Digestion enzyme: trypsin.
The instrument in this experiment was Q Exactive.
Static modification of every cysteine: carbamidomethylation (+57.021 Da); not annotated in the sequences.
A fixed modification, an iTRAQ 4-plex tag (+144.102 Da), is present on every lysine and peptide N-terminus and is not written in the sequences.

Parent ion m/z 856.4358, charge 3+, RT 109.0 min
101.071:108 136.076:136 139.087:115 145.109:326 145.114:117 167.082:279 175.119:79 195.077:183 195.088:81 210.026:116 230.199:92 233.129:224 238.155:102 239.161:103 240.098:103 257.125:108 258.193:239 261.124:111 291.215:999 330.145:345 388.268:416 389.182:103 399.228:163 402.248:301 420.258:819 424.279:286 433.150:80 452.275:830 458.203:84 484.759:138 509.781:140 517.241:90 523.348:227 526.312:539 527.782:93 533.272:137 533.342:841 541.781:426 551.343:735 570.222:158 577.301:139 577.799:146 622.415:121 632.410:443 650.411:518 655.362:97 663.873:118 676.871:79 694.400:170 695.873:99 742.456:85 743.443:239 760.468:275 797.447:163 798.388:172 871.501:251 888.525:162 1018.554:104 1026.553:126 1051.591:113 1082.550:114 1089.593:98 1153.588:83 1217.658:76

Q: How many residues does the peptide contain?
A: 20 residues in total.

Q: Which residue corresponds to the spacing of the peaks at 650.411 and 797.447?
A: Observed 147.036, residue mass 147.035, matched to methionine (M) with oxidation.

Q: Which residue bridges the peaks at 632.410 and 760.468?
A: Taking the difference yields 128.058, in agreement with glutamine (Q), residue mass 128.059.

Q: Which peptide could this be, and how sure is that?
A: LGHVVM[+15.9949]GNNAVS[+79.9663]PYQQVIEK
Chance of being right: 99%
Other contenders: nothing close

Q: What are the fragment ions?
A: 101.071 imm Q, 136.076 imm Y, 145.109 cleaved tag, 195.088 internal GH, 230.199 a1, 233.129 internal PY-CO, 257.125 internal QQ, 258.193 b1, 261.124 internal PY, 291.215 y1, 389.182 internal PYQ, 399.228 b6++, 402.248 y2-H2O, 420.258 y2, 424.279 a3, 433.150 internal M[+15.9949]GNN, 452.275 b3, 484.759 b8++, 517.241 internal PYQQ, 523.348 a4, 533.272 b9-NH3++, 533.342 y3, 541.781 b9++, 551.343 b4, 577.301 b10++, 577.799 b10++ isotope, 622.415 a5, 632.410 y4, 650.411 b5, 742.456 y5-H2O, 743.443 y5-NH3, 760.468 y5, 797.447 b6, 871.501 y6-NH3, 888.525 y6, 1018.554 b9-CH4SO, 1051.591 y7, 1082.550 b9, 1089.593 b10-CH4SO, 1153.588 b10, 1217.658 y9-H3PO4